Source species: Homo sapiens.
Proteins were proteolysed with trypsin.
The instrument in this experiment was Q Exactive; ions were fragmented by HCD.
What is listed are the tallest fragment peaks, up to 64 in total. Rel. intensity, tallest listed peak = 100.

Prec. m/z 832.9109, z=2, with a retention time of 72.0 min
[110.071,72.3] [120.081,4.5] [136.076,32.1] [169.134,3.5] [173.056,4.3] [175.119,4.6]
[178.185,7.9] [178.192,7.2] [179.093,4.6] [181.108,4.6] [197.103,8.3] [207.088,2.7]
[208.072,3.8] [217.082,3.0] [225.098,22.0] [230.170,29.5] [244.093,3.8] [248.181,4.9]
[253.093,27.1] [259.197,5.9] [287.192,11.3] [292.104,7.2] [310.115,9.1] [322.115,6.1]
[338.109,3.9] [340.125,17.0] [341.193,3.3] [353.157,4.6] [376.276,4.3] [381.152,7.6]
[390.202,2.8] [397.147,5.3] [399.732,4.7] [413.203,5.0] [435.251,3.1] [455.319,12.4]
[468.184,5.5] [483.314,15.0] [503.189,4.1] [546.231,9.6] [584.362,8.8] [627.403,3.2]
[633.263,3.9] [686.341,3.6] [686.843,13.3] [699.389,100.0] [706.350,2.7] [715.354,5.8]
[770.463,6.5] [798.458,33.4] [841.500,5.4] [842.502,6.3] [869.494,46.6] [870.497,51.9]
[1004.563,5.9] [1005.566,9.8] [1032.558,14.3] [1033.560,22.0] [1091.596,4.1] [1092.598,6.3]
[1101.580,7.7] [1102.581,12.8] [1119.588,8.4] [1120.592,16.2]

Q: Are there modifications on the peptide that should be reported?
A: Yes, as follows: a TMT 6/10/11-plex tag on the N-terminus.

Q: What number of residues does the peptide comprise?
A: 14 residues in total.

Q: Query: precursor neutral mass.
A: 1663.807 Da. Working: subtract the proton mass 1.00728 from the m/z, then multiply by 2.

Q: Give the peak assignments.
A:
y5	546.23
y6	633.26
b1	287.19
b3	483.31
b4	584.36
b5	699.39
b6	798.46
b7	869.49
b8	1032.56
b9	1119.59
b11 2+	686.34
b9-H2O	1101.58
a1	259.20
a3	455.32
a6	770.46
a7	841.50
a8	1004.56
a9	1091.60
internal DG	173.06
internal SH-CO	197.10
internal SH-H2O	207.09
internal TD	217.08
internal SH	225.10
internal DGA	244.09
internal HD	253.09
internal HDG	310.12
internal SHD-H2O	322.12
internal SHD	340.13
internal HDGA	381.15
internal SHDG	397.15
internal PVTD	413.20
internal YSHD	503.19
H immonium	110.07
F immonium	120.08
Y immonium	136.08
whole tag	230.17
b7 isotope	870.50

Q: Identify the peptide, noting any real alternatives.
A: [TMT6plex]-GPVTDVAYSHDGAF
Reliability: 0.99